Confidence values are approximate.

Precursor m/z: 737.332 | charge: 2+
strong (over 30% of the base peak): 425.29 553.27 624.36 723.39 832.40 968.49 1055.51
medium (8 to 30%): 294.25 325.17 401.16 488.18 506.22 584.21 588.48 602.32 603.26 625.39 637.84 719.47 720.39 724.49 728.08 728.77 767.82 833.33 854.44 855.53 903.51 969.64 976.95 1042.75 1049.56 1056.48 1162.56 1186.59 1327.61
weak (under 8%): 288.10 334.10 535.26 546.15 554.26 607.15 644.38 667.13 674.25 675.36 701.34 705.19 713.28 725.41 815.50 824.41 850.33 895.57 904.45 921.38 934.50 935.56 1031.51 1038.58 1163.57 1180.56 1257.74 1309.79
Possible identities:
* ESAMSNMVAQMFK: confident, 99%
Formula: C61H100N16O20S3
Bonds covered: 11 of 12
Protein: 5'-nucleotidase (H641_02613, U1F175)
Protein's organism: Cutibacterium granulosum
Order not shown by the fragments: E1-S2
Fragment annotation: 294.25: y2 | 425.29: y3 | 553.27: y4 | 624.36: y5 | 723.39: y6 | 854.44: y7 | 968.49: y8 | 1055.51: y9 | 1186.59: y10 | 1257.74: y11 | 288.10: b3 | 506.22: b5 | 850.33: b8 | 921.38: b9 | 1049.56: b10 | 1180.56: b11 | 1327.61: b12 | 535.26: y4-18 | 1038.58: y9-17 | 401.16: b4-18 | 488.18: b5-18 | 602.32: b6-18 | 603.26: b6-17 | 832.40: b8-18 | 1031.51: b10-18 | 1162.56: b11-18 | 554.26: y4 isotope | 625.39: y5 isotope | 724.49: y6 isotope | 855.53: y7 isotope | 969.64: y8 isotope | 1056.48: y9 isotope

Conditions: Sample source (organism): Cutibacterium granulosum DSM 20700. Digestion of the proteins employed trypsin. MS instrument: Orbitrap Fusion Lumos | fragmentation: CID. Fragment m/z values are accurate only to about 0.5.